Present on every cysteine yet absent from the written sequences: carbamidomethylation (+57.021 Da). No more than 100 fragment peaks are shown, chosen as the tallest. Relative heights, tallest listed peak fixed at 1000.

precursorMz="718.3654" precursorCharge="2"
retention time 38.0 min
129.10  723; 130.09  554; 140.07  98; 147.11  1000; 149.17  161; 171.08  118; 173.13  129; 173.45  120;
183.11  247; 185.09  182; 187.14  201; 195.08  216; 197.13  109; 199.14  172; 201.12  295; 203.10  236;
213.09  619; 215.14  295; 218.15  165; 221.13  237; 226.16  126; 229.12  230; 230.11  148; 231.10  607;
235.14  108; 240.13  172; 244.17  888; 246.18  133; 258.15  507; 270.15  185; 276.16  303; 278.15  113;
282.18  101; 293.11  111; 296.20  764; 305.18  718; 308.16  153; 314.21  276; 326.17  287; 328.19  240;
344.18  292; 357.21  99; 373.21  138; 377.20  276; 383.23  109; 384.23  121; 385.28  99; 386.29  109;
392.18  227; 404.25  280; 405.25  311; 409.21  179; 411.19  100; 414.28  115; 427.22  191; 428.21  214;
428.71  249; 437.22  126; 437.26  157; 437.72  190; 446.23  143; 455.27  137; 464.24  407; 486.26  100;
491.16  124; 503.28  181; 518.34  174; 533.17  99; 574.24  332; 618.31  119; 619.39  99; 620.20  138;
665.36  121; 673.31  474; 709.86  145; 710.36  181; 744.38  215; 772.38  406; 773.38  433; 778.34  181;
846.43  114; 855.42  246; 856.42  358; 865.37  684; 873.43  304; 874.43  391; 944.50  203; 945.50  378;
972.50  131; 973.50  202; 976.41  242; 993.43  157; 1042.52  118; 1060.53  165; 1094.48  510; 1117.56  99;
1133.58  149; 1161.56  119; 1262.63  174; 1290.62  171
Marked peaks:
y1 +K	147.11
y2 +E	276.16
y3 +T	377.20
y4 +S	464.24
b5	574.24
b6 +V	673.31
b7 +V	772.38
b8 +T	873.43
b8++	437.22
b9 +V	972.50
y1-H2O	129.10
y1-NH3	130.09
y2-H2O	258.15
y4-H2O	446.23
y7-H2O++	373.21
b8-H2O	855.42
b8-H2O++	428.21
a7	744.38
a9	944.50
internal EVV	328.19
Match: RCGAEVVTVSTEK
Est. probability: 99%
Mods: only the fixed ones
Calculated mass: 1434.7137 Da
Precursor error: +1.8 ppm
Intensity explained: 28%
Backbone bonds with an ion: 8 of 12
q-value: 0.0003
Protein: DJ-1 family protein (HMPREF0397_0950, D5RCL5)
Residues: 25-37
Species: Fusobacterium nucleatum

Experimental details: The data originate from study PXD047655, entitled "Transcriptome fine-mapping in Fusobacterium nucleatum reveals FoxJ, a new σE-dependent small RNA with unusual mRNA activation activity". Sampled organism(s): Fusobacterium nucleatum subsp. nucleatum ATCC 23726. Enzyme: trypsin. For these measurements the instrument was Orbitrap Fusion and fragmentation was done by HCD.